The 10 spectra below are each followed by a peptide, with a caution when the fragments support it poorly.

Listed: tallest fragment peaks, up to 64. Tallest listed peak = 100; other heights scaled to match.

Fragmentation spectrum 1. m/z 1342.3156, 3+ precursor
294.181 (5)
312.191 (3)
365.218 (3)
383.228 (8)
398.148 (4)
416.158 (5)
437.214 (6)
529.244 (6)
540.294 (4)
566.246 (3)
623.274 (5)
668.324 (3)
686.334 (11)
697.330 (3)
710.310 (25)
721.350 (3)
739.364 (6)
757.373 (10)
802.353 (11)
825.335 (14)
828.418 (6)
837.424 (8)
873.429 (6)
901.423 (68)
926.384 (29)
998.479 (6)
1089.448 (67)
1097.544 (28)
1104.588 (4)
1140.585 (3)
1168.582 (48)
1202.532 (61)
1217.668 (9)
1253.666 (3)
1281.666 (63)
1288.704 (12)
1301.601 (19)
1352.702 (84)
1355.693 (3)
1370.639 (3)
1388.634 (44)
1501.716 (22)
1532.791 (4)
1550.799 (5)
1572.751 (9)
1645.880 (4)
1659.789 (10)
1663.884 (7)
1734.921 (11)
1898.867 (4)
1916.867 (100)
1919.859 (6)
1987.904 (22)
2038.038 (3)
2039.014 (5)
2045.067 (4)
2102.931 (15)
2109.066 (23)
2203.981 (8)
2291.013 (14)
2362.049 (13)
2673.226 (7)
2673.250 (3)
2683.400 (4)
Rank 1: ALAHFM[Oxidation]DVPVAIAPTIASTDAPC[Carbamidomethyl]SALSVIYTDSGEFDR - 99%
Mods: oxidation on M6 and carbamidomethylation on C23; Formula: C177H274N44O59S2
Ions assigned: 294.181 int. PTI-18, 312.191 int. PTI, 383.228 int. IAPT, 416.158 int. APC[Carbamidomethyl]S, 437.214 y3, 529.244 int. PC[Carbamidomethyl]SAL, 540.294 b5, 623.274 y5, 710.310 y6, 802.353 b7, 825.335 y7, 837.424 b8-64, 873.429 a8, 901.423 b8, 926.384 y8, 998.479 b9, 1089.448 y9, 1097.544 b10, 1104.588 b11-64, 1140.585 a11, 1168.582 b11, 1202.532 y10, 1217.668 b12-64, 1253.666 a12, 1281.666 b12, 1288.704 b13-64, 1301.601 y11, 1352.702 b13, 1388.634 y12, 1501.716 y13, 1532.791 b15-18, 1550.799 b15, 1572.751 y14, 1645.880 b16-18, 1659.789 y15, 1663.884 b16, 1734.921 b17, 1898.867 y17-18, 1916.867 y17, 1987.904 y18, 2038.038 b20, 2045.067 b21-64, 2102.931 y19, 2109.066 b21, 2203.981 y20, 2291.013 y21, 2362.049 y22, 2673.226 y25

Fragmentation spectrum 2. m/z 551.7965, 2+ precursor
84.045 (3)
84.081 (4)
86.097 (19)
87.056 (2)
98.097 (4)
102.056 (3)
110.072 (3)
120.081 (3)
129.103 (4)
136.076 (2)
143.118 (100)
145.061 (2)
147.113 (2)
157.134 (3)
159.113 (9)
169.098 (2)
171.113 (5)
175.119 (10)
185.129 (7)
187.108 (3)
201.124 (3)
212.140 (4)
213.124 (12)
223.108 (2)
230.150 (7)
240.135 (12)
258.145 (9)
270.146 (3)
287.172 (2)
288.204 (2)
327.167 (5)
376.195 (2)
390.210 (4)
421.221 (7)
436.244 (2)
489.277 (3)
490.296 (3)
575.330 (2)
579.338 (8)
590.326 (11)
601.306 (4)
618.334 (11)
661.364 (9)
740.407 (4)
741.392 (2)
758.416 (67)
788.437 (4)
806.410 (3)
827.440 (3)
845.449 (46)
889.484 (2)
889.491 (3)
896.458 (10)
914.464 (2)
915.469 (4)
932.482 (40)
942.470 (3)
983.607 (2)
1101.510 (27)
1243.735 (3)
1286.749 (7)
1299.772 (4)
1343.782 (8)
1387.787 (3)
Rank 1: KEGADVLTGGR - 65%; else none of these - 35%
Ions assigned: 84.045 immonium E-18, 84.081 immonium K-17, 86.097 immonium L/I, 102.056 immonium E, 175.119 y1, 230.150 a2, 240.135 b2-18, 258.145 b2, 287.172 a3, 390.210 y4, 827.440 y9-18, 845.449 y9

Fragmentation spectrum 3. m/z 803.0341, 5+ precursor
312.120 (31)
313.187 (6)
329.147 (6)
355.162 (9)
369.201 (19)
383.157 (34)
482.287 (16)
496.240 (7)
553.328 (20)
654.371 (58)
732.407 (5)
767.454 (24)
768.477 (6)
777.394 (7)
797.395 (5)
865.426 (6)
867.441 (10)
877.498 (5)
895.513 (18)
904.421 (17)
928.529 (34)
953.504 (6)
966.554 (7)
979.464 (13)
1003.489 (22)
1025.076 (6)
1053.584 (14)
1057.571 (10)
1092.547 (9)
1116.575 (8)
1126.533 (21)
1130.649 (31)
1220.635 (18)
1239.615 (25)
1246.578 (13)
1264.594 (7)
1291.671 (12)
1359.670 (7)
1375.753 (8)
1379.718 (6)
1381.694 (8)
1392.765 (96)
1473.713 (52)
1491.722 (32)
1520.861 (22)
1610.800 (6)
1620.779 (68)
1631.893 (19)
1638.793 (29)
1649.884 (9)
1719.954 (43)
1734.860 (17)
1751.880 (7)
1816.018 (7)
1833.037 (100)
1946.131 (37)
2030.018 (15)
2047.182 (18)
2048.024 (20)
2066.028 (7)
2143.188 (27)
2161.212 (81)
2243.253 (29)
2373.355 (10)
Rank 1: QEAALGAGAAHSEALNFIVNTILAQKPELSAQLTAIGHR - 99%
Mods: none; Formula: C176H288N52O55
Ions assigned: 312.120 b3-17, 313.187 int. LAQ, 329.147 b3, 369.201 y3, 383.157 b4-17, 482.287 y4, 496.240 b5-17, 553.328 y5, 654.371 y6, 767.454 y7, 867.441 b18-18^2, 877.498 y8-18, 895.513 y8, 966.554 y9, 1053.584 y10, 1130.649 y21^2, 1246.578 b14-18, 1264.594 b14, 1359.670 b15-18, 1375.753 y13-17, 1392.765 y13, 1473.713 b16-18, 1491.722 b16, 1520.861 y14, 1610.800 a17, 1620.779 b17-18, 1631.893 y15-17, 1638.793 b17, 1719.954 y16, 1734.860 b18-17, 1751.880 b18, 1816.018 y17-17, 1833.037 y17, 1946.131 y18, 2047.182 y19, 2048.024 b21-18, 2066.028 b21, 2143.188 y20-18, 2161.212 y20, 2243.253 y21-17, 2373.355 y22

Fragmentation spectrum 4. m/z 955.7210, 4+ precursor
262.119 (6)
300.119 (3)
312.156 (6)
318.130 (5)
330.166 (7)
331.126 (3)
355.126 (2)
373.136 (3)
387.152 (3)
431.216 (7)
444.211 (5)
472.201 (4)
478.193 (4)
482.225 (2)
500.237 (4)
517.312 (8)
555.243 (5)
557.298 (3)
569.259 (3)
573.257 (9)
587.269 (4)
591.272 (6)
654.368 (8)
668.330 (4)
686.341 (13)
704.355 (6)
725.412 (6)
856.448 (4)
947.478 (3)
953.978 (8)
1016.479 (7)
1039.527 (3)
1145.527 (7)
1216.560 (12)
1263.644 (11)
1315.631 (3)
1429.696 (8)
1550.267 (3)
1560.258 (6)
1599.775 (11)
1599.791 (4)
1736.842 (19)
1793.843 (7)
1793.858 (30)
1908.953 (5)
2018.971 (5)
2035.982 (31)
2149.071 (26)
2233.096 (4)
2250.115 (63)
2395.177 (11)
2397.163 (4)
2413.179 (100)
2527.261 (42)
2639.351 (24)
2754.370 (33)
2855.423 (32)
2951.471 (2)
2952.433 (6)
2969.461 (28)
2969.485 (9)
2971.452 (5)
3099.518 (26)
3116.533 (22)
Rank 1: ITDTSSVFNTDLLYTIELGHGLNVAEC[Carbamidomethyl]MAHSALAR - 99%
Mods: carbamidomethylation on C27; Formula: C165H263N45O55S2
Ions assigned: 262.119 int. FN, 300.119 int. TDT-18, 312.156 b3-18, 318.130 int. TDT, 330.166 b3, 331.126 int. NTD, 431.216 b4, 444.211 int. NTDL, 478.193 int. FNTD, 500.237 b5-18, 517.312 y5, 573.257 y10^2, 587.269 b6-18, 654.368 y6, 686.341 b7-18, 704.355 b7, 725.412 y7, 856.448 y8, 953.978 y18^2, 1016.479 y9, 1039.527 y28^3, 1145.527 y10, 1216.560 y11, 1263.644 y23^2, 1315.631 y12, 1429.696 y13, 1550.267 y28-17^2, 1599.775 y15, 1599.791 y29-17^2, 1736.842 y16, 1793.858 y17, 2018.971 y19-17, 2035.982 y19, 2149.071 y20, 2233.096 y21-17, 2250.115 y21, 2395.177 y22-18, 2413.179 y22, 2639.351 y24, 2754.370 y25, 2855.423 y26, 2951.471 y27-18, 2952.433 y27-17, 2969.461 y27, 3099.518 y28-17, 3116.533 y28

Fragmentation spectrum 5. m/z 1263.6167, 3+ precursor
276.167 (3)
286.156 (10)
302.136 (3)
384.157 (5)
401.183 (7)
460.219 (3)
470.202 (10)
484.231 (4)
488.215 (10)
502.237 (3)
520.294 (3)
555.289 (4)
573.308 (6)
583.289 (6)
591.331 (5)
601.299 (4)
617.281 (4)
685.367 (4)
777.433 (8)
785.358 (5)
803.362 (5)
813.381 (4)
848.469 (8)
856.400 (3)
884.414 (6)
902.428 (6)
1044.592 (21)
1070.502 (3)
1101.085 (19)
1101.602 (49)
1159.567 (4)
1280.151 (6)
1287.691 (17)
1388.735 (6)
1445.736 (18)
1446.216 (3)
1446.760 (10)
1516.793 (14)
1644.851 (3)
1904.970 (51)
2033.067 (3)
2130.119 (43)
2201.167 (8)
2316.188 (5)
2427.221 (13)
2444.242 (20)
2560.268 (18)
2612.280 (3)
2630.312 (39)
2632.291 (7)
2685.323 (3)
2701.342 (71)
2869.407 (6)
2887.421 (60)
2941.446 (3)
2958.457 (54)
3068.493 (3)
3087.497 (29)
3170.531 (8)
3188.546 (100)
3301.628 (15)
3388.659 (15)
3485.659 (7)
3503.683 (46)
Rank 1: WVDSITEAWAADQDAPKPYQAGTWGPVASVAMITR - 99%
Mods: none; Formula: C171H254N44O52S
Ions assigned: 276.167 y2, 286.156 b2, 302.136 int. VDS, 401.183 b3, 460.219 a4, 470.202 b4-18, 488.215 b4, 520.294 y4, 573.308 a5, 583.289 b5-18, 591.331 y5, 601.299 b5, 685.367 int. PKPYQA, 777.433 y7, 813.381 b7-18, 848.469 y8, 884.414 b8-18, 902.428 b8, 1044.592 y10, 1070.502 b9-18, 1101.085 y21^2, 1101.602 y11, 1280.151 y24^2, 1287.691 y12, 1388.735 y13, 1516.793 y15, 1644.851 y16, 1904.970 y18, 2033.067 y19, 2130.119 y20, 2201.167 y21, 2316.188 y22, 2427.221 y23-17, 2444.242 y23, 2612.280 y25-18, 2630.312 y25, 2701.342 y26, 2869.407 y27-18, 2887.421 y27, 2941.446 y28-17, 2958.457 y28, 3087.497 y29, 3170.531 y30-18, 3188.546 y30, 3301.628 y31, 3388.659 y32, 3485.659 y33-18, 3503.683 y33

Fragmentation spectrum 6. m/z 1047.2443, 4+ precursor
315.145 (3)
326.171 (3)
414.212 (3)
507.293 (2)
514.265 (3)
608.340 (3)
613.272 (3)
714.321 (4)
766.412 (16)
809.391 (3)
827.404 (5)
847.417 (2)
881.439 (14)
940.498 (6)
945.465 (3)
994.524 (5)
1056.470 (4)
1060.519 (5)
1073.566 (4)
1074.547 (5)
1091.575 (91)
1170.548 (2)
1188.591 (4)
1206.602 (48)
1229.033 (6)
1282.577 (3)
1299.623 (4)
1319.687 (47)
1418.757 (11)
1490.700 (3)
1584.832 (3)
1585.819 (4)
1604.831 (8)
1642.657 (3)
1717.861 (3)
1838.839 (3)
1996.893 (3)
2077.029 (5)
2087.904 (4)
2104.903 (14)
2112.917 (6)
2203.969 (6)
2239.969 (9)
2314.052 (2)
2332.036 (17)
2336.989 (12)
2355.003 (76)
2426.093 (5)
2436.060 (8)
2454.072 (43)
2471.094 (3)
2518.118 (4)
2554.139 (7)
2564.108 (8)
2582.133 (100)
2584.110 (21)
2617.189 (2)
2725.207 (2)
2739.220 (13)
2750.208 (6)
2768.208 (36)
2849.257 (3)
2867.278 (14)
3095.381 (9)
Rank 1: SYPQHTIITEESGEHEGTDQDVQWVIDPLDGTTNFVK - 99%
Mods: none; Formula: C183H273N47O66
Ions assigned: 315.145 int. QW, 326.171 int. IDP, 414.212 int. VQW, 507.293 y4, 514.265 int. WVID, 608.340 y5, 613.272 b5, 714.321 b6, 766.412 y7, 809.391 b7-18, 827.404 b7, 881.439 y8, 940.498 b8, 994.524 y9, 1056.470 b19^2, 1073.566 y10-18, 1074.547 y10-17, 1091.575 y10, 1188.591 y11-18, 1206.602 y11, 1299.623 b11, 1319.687 y12, 1418.757 y13, 1490.700 b26^2, 1604.831 y14, 1838.839 b16, 1996.893 b18, 2239.969 b20, 2336.989 b21-18, 2355.003 b21, 2426.093 a22, 2436.060 b22-18, 2454.072 b22, 2554.139 a23, 2564.108 b23-18, 2582.133 b23, 2750.208 b24-18, 2768.208 b24, 2849.257 b25-18, 2867.278 b25, 3095.381 b27

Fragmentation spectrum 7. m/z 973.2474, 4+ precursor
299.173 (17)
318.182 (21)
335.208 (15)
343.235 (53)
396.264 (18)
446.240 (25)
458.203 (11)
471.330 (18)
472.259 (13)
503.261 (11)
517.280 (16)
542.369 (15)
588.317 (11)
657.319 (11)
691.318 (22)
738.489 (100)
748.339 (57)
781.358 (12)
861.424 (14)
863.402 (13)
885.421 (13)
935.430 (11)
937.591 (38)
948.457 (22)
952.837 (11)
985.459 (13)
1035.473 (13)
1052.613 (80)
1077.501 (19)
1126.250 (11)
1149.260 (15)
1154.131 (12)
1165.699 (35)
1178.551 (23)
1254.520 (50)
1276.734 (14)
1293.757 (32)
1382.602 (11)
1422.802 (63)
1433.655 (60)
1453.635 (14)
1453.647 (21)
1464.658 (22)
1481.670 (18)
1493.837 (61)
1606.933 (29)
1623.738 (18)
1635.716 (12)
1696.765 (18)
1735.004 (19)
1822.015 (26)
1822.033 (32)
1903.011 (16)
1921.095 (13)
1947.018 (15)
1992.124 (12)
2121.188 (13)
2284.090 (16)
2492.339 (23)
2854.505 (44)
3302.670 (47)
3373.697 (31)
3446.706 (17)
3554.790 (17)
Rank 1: FGLQAASEMTPHQWWQAVSGALAEQLDAQPVAKPVK - 99%
Mods: none; Formula: C176H269N47O51S
Ions assigned: 299.173 int. GLQ, 318.182 b3, 343.235 y3, 396.264 int. PVAK, 446.240 b4, 471.330 y4, 517.280 b5, 542.369 y5, 588.317 b6, 691.318 b13-17^2, 738.489 y7, 863.402 int. PHQWWQ, 935.430 b9, 937.591 y9, 985.459 b17^2, 1052.613 y10, 1165.699 y11, 1276.734 y12-17, 1293.757 y12, 1422.802 y13, 1493.837 y14, 1606.933 y15, 1822.015 y18, 1921.095 y19, 1992.124 y20, 2284.090 b21, 2492.339 y23, 2854.505 y26, 3302.670 y30, 3373.697 y31, 3554.790 y33-18

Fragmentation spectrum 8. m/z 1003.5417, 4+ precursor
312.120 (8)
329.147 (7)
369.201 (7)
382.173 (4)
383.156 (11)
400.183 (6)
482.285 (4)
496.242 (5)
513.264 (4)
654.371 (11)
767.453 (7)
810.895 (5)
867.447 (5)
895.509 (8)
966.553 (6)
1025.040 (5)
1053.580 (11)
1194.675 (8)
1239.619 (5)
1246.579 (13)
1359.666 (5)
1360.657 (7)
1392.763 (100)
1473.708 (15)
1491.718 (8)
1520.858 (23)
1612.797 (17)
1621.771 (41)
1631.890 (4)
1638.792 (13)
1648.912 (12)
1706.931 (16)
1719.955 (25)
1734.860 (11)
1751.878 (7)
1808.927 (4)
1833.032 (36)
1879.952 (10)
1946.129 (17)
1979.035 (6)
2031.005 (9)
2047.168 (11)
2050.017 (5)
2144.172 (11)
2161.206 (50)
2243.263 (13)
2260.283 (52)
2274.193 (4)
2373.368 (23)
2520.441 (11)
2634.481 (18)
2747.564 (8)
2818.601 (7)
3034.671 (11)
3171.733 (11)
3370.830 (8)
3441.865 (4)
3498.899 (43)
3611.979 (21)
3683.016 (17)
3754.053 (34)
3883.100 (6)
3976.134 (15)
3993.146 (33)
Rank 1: QEAALGAGAAHSEALNFIVNTILAQKPELSAQLTAIGHR - 99%
Mods: none; Formula: C176H288N52O55
Ions assigned: 312.120 b3-17, 329.147 b3, 369.201 y3, 382.173 b4-18, 383.156 b4-17, 400.183 b4, 482.285 y4, 496.242 b5-17, 513.264 b5, 654.371 y6, 767.453 y7, 810.895 b17-18^2, 895.509 y8, 966.553 y9, 1053.580 y10, 1246.579 b14-18, 1359.666 b15-18, 1360.657 b15-17, 1392.763 y13, 1473.708 b16-18, 1491.718 b16, 1520.858 y14, 1621.771 b17-17, 1631.890 y15-17, 1638.792 b17, 1648.912 y15, 1719.955 y16, 1734.860 b18-17, 1751.878 b18, 1833.032 y17, 1946.129 y18, 2047.168 y19, 2144.172 y20-17, 2161.206 y20, 2243.263 y21-17, 2260.283 y21, 2274.193 b23-18, 2373.368 y22, 2520.441 y23, 2634.481 y24, 2747.564 y25, 2818.601 y26, 3034.671 y28, 3171.733 y29, 3370.830 y32, 3441.865 y33, 3498.899 y34, 3611.979 y35, 3683.016 y36, 3754.053 y37, 3883.100 y38

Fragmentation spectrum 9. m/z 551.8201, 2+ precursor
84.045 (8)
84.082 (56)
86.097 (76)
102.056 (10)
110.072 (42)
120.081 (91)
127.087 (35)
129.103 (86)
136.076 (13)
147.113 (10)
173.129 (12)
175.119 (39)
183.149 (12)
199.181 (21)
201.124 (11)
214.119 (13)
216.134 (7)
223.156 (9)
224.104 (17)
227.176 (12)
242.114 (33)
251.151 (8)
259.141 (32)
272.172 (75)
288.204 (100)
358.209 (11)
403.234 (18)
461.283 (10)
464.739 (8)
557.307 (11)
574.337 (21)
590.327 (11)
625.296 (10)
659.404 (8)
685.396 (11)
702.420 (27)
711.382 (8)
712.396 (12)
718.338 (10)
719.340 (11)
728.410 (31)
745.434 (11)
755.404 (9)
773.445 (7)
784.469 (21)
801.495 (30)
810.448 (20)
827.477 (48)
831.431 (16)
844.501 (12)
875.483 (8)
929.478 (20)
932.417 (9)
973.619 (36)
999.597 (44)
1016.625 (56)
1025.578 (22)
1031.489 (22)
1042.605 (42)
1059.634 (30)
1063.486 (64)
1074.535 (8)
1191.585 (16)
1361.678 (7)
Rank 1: not identified

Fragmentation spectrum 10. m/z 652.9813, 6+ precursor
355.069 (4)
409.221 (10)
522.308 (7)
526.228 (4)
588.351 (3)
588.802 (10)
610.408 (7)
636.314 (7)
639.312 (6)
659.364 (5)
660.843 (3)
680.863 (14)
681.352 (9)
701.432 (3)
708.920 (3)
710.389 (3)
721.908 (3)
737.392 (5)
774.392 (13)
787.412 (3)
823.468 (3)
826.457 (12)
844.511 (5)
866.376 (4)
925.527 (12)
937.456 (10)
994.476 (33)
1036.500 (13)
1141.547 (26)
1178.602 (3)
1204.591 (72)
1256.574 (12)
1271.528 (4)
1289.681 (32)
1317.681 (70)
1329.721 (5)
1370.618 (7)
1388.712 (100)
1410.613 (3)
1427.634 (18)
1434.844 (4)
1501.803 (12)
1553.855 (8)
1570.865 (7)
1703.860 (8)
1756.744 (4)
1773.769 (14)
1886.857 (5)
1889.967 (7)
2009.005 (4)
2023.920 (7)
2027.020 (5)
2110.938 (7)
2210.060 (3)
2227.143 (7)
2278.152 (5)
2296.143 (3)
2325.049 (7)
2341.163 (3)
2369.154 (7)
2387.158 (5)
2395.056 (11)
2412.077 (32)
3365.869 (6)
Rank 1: YRENRPGYPAIAISDVSHISC[Carbamidomethyl]VGNDFGYDHIFSR - 98%
Mods: carbamidomethylation on C21; Formula: C173H254N50O53S
Ions assigned: 409.221 y3, 522.308 y4, 659.364 y5, 774.392 y6, 937.456 y7, 994.476 y8, 1036.500 b8, 1141.547 y9, 1204.591 b10, 1256.574 y10, 1289.681 a11, 1317.681 b11, 1370.618 y11, 1388.712 b12, 1410.613 y12-17, 1427.634 y12, 1501.803 b13, 1703.860 b15, 1756.744 y15-17, 1773.769 y15, 1886.857 y16, 1889.967 b17, 2009.005 b18-18, 2023.920 y17, 2027.020 b18, 2110.938 y18, 2227.143 b20, 2325.049 y20, 2369.154 b21-18, 2387.158 b21, 2395.056 y21-17, 2412.077 y21

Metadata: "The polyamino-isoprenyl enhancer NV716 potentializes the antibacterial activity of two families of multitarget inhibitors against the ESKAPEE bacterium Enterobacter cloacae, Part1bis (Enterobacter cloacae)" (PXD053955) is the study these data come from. Source species: Enterobacter cloacae. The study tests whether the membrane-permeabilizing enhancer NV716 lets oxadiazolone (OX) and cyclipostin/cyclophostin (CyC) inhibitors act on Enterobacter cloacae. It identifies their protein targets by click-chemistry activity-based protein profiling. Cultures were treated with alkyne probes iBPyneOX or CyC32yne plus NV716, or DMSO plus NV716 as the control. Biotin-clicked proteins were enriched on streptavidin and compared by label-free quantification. Digested with trypsin. What were the spectra measured on? Q Exactive Plus. The software merged each recognised isotope cluster into one peak at charge 1.